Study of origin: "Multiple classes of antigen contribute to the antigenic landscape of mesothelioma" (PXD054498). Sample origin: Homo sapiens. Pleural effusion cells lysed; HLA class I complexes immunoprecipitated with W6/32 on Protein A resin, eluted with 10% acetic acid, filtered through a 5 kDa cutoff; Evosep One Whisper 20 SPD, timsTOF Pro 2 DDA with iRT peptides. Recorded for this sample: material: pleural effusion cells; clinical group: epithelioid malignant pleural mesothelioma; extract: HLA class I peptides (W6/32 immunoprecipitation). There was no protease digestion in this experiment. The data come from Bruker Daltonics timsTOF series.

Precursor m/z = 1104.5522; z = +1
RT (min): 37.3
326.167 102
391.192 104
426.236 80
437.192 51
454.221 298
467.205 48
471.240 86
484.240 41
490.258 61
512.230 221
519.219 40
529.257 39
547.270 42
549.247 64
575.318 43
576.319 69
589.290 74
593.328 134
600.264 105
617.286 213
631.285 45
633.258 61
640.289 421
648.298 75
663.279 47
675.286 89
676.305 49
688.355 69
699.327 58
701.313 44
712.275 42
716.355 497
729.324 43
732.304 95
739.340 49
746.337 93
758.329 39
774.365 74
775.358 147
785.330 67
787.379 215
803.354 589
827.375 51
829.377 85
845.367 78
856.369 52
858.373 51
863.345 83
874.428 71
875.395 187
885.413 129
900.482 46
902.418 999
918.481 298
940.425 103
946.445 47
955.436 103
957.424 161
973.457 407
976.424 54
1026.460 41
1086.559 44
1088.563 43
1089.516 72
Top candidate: GEPEVQYVAL
Assignment confidence: high, 99%
Close rivals: none
Precursor error: -4.5 ppm | Bonds covered: 6 of 9 | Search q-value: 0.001 | Protein match: AP-2 complex subunit beta (AP2B1, P63010) | Protein positions: 294-303 | Observed mass: 1103.545 Da | Order not shown by the fragments: G1-E2, P3-V5
Identified fragments: {"int PEV": 326.167, "int VQY": 391.192, "int PEVQ": 454.221, "a5+": 484.240, "int VQYV": 490.258, "b5+": 512.230, "y5+": 593.328, "int PEVQY": 617.286, "b6+": 640.289, "int PEVQYV": 716.355, "a7+": 775.358, "b7-H2O+": 785.330, "b7+": 803.354, "a8+": 874.428, "y8-H2O+": 900.482, "b8+": 902.418, "y8+": 918.481, "b9-H2O+": 955.436, "b9+": 973.457}